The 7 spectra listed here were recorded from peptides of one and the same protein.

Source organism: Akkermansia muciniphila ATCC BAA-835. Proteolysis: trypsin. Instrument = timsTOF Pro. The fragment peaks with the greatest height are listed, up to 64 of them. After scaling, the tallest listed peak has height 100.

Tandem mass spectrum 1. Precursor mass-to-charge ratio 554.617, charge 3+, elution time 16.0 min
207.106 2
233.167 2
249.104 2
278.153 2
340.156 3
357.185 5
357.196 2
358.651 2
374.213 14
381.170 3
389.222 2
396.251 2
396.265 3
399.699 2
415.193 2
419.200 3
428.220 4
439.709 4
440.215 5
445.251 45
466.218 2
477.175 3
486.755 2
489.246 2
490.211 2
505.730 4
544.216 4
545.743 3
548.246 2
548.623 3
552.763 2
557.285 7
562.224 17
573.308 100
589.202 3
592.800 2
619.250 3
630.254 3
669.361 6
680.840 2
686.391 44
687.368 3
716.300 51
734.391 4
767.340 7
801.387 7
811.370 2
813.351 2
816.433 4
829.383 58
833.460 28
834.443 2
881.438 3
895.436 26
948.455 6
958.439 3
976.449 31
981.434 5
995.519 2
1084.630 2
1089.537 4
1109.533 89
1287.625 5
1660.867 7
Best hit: KASC(cam)DPGLFLQAAQR, 99%
Fragment ions: 374.213 (y3 +AQR), 445.251 (y4 +A), 573.308 (y5 +Q), 686.391 (y6 +L), 833.460 (y7 +F), 562.224 (b5), 716.300 (b7 +PG), 358.651 (b7^2), 829.383 (b8 +L), 415.193 (b8^2), 976.449 (b9 +F), 1089.537 (b10 +L), 357.185 (y3-NH3), 428.220 (y4-NH3), 669.361 (y6-NH3), 816.433 (y7-NH3), 544.216 (b5-H2O), 811.370 (b8-H2O), 958.439 (b9-H2O), 801.387 (a8), 948.455 (a9)

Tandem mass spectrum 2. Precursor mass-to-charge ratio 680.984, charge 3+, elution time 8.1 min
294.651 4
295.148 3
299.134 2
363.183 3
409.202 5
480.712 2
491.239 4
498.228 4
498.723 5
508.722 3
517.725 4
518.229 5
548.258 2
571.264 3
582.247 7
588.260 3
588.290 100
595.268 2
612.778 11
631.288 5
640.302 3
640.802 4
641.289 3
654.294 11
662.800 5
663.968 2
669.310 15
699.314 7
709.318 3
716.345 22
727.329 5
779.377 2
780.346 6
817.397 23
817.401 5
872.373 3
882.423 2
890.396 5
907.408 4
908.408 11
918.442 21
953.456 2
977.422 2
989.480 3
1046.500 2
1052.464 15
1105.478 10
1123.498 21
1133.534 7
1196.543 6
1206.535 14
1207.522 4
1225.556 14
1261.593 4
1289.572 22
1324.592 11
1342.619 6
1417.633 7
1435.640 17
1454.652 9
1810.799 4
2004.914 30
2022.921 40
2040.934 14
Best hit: EVSHEPTQSGATTQPQMGR, 99%
Fragment ions: 363.183 (y3 +MGR), 491.239 (y4 +Q), 588.290 (y5 +P), 294.651 (y5^2), 716.345 (y6 +Q), 817.397 (y7 +T), 409.202 (y7^2), 918.442 (y8 +T), 989.480 (y9 +A), 1046.500 (y10 +G), 1133.534 (y11 +S), 1261.593 (y12 +Q), 582.247 (b5), 780.346 (b7 +PT), 908.408 (b8 +Q), 498.228 (b9^2 +S), 1052.464 (b10 +G), 1123.498 (b11 +A), 612.778 (b12^2 +T), 727.329 (b14^2 +TQ), 571.264 (y5-NH3), 699.314 (y6-NH3), 890.396 (b8-H2O), 977.422 (b9-H2O), 517.725 (b10-H2O^2), 1105.478 (b11-H2O), 1206.535 (b12-H2O), 1207.522 (b12-NH3), 654.294 (b13-H2O^2), 1435.640 (b14-H2O), 2040.934 (parent), 518.229 (b10-H2O^2 M+1)

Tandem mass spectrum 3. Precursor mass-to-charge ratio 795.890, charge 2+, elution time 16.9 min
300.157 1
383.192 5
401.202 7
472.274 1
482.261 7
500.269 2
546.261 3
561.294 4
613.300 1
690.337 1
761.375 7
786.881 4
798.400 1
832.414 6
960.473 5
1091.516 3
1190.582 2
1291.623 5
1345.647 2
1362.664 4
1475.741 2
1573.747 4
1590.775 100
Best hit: DLATVMQAAEEERK, 99%
Fragment ions: 561.294 (y4), 690.337 (y5 +E), 761.375 (y6 +A), 832.414 (y7 +A), 960.473 (y8 +Q), 1091.516 (y9 +M), 546.261 (y9^2), 1190.582 (y10 +V), 1291.623 (y11 +T), 1362.664 (y12 +A), 1475.741 (y13 +L), 300.157 (b3 +DLA), 401.202 (b4 +T), 500.269 (b5 +V), 1345.647 (y12-NH3), 383.192 (b4-H2O), 482.261 (b5-H2O), 613.300 (b6-H2O), 472.274 (a5), 786.881 (parent-H2O^2), 1590.775 (parent)

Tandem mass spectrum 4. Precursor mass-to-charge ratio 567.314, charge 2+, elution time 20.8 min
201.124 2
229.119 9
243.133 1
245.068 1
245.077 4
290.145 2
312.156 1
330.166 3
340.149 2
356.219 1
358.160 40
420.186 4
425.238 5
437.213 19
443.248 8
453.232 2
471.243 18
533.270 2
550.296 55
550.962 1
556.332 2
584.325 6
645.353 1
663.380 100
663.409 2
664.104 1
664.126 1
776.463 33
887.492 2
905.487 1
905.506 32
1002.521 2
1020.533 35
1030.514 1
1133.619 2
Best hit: IDEIIIFDR, 99%
Fragment ions: 290.145 (y2 +DR), 437.213 (y3 +F), 550.296 (y4 +I), 663.380 (y5 +I), 776.463 (y6 +I), 905.506 (y7 +E), 1020.533 (y8 +D), 229.119 (b2 +ID), 358.160 (b3 +E), 471.243 (b4 +I), 584.325 (b5 +I), 420.186 (y3-NH3), 533.270 (y4-NH3), 887.492 (y7-H2O), 1002.521 (y8-H2O), 340.149 (b3-H2O), 453.232 (b4-H2O), 201.124 (a2), 330.166 (a3), 443.248 (a4), 556.332 (a5), 1133.619 (parent), 243.133 (EI internal), 245.077 (DE internal), 356.219 (EII internal)

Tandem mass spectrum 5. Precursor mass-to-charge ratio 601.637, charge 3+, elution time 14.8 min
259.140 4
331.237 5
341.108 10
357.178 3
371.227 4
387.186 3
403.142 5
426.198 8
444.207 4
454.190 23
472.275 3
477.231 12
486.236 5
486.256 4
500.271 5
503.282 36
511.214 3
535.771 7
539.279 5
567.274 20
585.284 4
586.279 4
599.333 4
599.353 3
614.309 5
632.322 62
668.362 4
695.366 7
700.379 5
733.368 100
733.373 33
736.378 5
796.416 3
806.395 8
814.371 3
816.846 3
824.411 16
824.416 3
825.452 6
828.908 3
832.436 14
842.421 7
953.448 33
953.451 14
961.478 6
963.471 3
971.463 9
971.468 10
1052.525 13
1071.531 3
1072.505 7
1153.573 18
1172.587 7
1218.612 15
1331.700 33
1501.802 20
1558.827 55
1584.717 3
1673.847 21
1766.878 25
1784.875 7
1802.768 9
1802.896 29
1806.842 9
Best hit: EDGGLLKEEVTEGDIAK, 99%
Fragment ions: 331.237 (y3 +IAK), 503.282 (y5 +GD), 632.322 (y6 +E), 733.373 (y7 +T), 832.436 (y8 +V), 961.478 (y9 +E), 1218.612 (y11 +KE), 1331.700 (y12 +L), 1501.802 (y14 +GL), 1558.827 (y15 +G), 1673.847 (y16 +D), 585.284 (b6), 842.421 (b8 +KE), 971.468 (b9 +E), 486.236 (b9^2), 535.771 (b10^2 +V), 828.908 (b16^2), 486.256 (y5-NH3), 614.309 (y6-H2O), 1072.505 (y10-H2O), 341.108 (b4-H2O), 454.190 (b5-H2O), 567.274 (b6-H2O), 695.366 (b7-H2O), 824.416 (b8-H2O), 953.451 (b9-H2O), 477.231 (b9-H2O^2), 1052.525 (b10-H2O), 1153.573 (b11-H2O), 1802.896 (parent), 357.178 (GDIA internal), 371.227 (LKE internal), 387.186 (KEE internal), 403.142 (TEGD internal), 500.271 (LKEE internal)

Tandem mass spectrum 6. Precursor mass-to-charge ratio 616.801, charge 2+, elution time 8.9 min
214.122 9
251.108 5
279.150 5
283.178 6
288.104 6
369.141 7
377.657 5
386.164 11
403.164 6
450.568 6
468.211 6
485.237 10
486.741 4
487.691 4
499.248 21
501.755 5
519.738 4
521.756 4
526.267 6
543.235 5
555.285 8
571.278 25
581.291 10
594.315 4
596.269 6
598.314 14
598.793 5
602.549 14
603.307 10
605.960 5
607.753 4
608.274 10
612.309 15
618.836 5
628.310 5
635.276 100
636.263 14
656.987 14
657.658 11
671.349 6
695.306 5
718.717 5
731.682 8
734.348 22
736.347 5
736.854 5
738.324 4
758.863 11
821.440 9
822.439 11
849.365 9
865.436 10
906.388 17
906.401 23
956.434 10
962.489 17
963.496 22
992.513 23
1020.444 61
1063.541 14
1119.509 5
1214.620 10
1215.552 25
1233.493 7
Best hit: IVNGDVPESM(ox)R, 99%
Fragment ions: 635.276 (y5), 734.348 (y6 +V), 849.365 (y7 +D), 906.401 (y8 +G), 1020.444 (y9 +N), 1119.509 (y10 +V), 499.248 (b5), 598.314 (b6 +V), 571.278 (y5-CH4SO), 956.434 (y9-CH4SO), 581.291 (b6-NH3), 386.164 (VNGD internal)

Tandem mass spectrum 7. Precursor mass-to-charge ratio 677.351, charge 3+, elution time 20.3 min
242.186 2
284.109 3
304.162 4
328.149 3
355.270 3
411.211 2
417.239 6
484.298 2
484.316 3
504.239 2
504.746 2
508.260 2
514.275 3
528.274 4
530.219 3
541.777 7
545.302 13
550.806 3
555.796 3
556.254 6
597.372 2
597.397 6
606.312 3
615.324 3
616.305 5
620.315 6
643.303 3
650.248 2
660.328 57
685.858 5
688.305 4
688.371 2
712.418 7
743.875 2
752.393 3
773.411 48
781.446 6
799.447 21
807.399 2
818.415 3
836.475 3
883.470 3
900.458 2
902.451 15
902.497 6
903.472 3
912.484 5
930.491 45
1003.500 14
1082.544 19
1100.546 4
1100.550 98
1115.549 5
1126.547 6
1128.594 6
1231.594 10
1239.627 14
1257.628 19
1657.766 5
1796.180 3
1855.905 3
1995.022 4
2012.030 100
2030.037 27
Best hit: LKIELDSMPTEIDQIER, 99%
Fragment ions: 304.162 (y2 +ER), 417.239 (y3 +I), 545.302 (y4 +Q), 660.328 (y5 +D), 773.411 (y6 +I), 902.451 (y7 +E), 1003.500 (y8 +T), 1100.550 (y9 +P), 1231.594 (y10 +M), 616.305 (y10^2), 242.186 (b2 +LK), 355.270 (b3 +I), 484.316 (b4 +E), 597.397 (b5 +L), 712.418 (b6 +D), 799.447 (b7 +S), 930.491 (b8 +M), 514.275 (b9^2 +P), 1128.594 (b10 +T), 1257.628 (b11 +E), 685.858 (b12^2 +I), 807.399 (b14^2 +DQ), 1855.905 (b16 +IE), 528.274 (y4-NH3), 643.303 (y5-NH3), 1082.544 (y9-H2O), 541.777 (y9-H2O^2), 1657.766 (y14-H2O), 781.446 (b7-H2O), 912.484 (b8-H2O), 555.796 (b10-H2O^2), 1239.627 (b11-H2O), 620.315 (b11-H2O^2), 902.497 (a8), 2030.037 (parent), 328.149 (PTE internal)

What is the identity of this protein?
Chaperone protein ClpB (clpB, B2UQD4).

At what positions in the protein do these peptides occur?
KASCDPGLFLQAAQR (51-65), EVSHEPTQSGATTQPQMGR (66-84), DLATVMQAAEEERK (85-98), IVNGDVPESMR (222-232), LKIELDSMPTEIDQIER (400-416), EDGGLLKEEVTEGDIAK (525-541), IDEIIIFDR (757-765).

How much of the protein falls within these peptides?
covered=102; length=860 residues; coverage=12%